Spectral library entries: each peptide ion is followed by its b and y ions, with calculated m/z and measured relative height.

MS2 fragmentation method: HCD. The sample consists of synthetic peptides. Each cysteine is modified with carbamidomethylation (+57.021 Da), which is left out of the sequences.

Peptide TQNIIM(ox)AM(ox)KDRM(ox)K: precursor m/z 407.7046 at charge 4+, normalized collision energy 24
147.113	20	y1
225.628	38	y3^2
230.114	374	b2
283.142	6	y4^2
294.148	28	y2
304.486	8	y7^3
344.156	262	b3
347.189	16	y5^2
353.498	57	y8^3
391.193	104	y9^3
420.707	32	y6^2
428.887	100	y10^3
450.249	43	y3
456.225	327	y7^2
457.241	421	b4
466.902	199	y11^3
509.588	43	y12^3
529.743	999	y8^2
565.276	31	y4
570.325	47	b5
586.285	662	y9^2
642.827	79	y10^2
693.371	30	y5
699.849	13	y11^2
840.407	7	y6
911.444	14	y7

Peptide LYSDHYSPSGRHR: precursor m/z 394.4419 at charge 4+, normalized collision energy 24
175.119	39	y1
277.155	19	b2
366.185	102	y9^3
398.712	57	y7^2
404.527	53	y10^3
433.538	755	y11^3
480.244	92	y8^2
482.214	95	b8^2
487.892	999	y12^3
548.773	52	y9^2
606.287	29	y10^2
649.803	33	y11^2

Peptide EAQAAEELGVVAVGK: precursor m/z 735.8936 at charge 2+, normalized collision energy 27
147.113	41	y1
201.087	132	b2
204.134	632	y2
303.203	239	y3
329.146	456	b3
374.240	466	y4
400.183	303	b4
471.220	242	b5
473.308	318	y5
572.377	108	y6
600.262	123	b6
629.398	781	y7
635.854	191	y13^2
671.372	21	y14^2
729.305	118	b7
742.482	412	y8
842.389	101	b8
871.525	529	y9
899.411	93	b9
998.479	112	b10
1000.567	999	y10
1071.604	929	y11
1097.547	60	b11
1142.642	683	y12
1168.584	60	b12
1267.653	45	b13
1270.700	33	y13

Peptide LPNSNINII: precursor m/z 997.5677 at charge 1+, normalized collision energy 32
211.144	118	b2
245.186	22	y2
325.187	137	b3
412.219	108	b4
472.313	21	y4
526.262	999	b5
639.346	499	b6
753.389	580	b7
866.473	239	b8
884.484	104	y8

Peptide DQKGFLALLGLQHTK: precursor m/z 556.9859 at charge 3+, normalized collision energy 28
147.113	45	y1
244.093	90	b2
248.160	89	y2
313.685	29	y5^2
342.195	162	y6^2
345.184	26	b6^2
372.188	23	b3
380.703	123	b7^2
385.219	81	y3
398.737	293	y7^2
437.245	165	b8^2
455.279	116	y8^2
490.798	32	y9^2
493.787	39	b9^2
522.298	31	b10^2
547.340	19	y10^2
576.278	48	b5
620.874	10	y11^2
626.362	125	y5
649.385	147	y12^2
683.383	999	y6
689.362	91	b6
711.399	49	b13^2
713.432	242	y13^2
760.399	491	b7
761.922	36	b14^2
796.468	409	y7
873.483	445	b8
909.552	84	y8
980.589	30	y9
986.567	23	b9
1043.588	34	b10

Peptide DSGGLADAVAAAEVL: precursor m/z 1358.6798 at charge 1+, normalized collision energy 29
430.193	150	b5
501.230	309	b6
616.257	262	b7
687.294	925	b8
786.363	999	b9
857.400	654	b10
928.437	646	b11
999.474	500	b12
1128.517	452	b13
1227.585	105	b14

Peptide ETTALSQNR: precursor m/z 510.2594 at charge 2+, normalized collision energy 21
175.119	22	y1
231.098	111	b2
289.162	79	y2
309.172	23	y5^2
332.145	33	b3
344.690	25	y6^2
395.214	146	y7^2
403.182	77	b4
417.220	131	y3
445.738	28	y8^2
504.252	999	y4
516.266	73	b5
603.298	12	b6
617.337	490	y5
688.374	201	y6
789.421	265	y7